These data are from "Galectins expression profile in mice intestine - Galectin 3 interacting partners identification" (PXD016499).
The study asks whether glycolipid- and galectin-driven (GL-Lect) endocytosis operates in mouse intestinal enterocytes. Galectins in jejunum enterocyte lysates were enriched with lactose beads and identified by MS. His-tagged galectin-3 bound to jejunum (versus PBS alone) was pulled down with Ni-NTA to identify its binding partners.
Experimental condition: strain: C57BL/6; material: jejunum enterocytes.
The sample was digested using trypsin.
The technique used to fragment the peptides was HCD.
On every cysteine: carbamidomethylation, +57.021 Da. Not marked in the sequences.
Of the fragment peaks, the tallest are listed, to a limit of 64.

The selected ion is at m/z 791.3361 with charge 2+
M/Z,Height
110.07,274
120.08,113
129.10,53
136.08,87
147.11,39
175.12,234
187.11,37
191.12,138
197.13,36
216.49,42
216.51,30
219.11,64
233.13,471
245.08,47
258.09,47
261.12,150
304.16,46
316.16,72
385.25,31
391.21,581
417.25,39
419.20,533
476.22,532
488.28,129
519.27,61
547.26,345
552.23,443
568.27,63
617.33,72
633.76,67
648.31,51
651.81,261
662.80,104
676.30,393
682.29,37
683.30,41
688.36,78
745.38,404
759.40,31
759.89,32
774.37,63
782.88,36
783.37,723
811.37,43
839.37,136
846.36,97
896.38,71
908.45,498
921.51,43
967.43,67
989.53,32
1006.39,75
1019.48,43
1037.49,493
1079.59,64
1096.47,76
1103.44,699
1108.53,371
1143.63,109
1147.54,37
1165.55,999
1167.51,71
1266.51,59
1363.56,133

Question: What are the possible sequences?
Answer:
- AFPYPCYDEYTR	99%

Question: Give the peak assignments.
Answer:
120.08 → imm F
136.08 → imm Y
175.12 → y1
191.12 → a2
219.11 → b2
316.16 → b3
552.23 → y8++
568.27 → y4
633.76 → y9++
682.29 → y10++
683.30 → y5
846.36 → y6
1006.39 → y7
1103.44 → y8
1266.51 → y9
1363.56 → y10

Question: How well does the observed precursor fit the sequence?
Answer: From the calculated m/z, 791.3376, an error of -1.9 ppm follows.

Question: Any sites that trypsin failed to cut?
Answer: Missed cleavages: none.

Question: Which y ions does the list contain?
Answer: y1, y4, y5, y6, y7, y8, y9 and y10.

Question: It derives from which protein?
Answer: Granzyme A (Gzma, P11032), residues 99 to 110.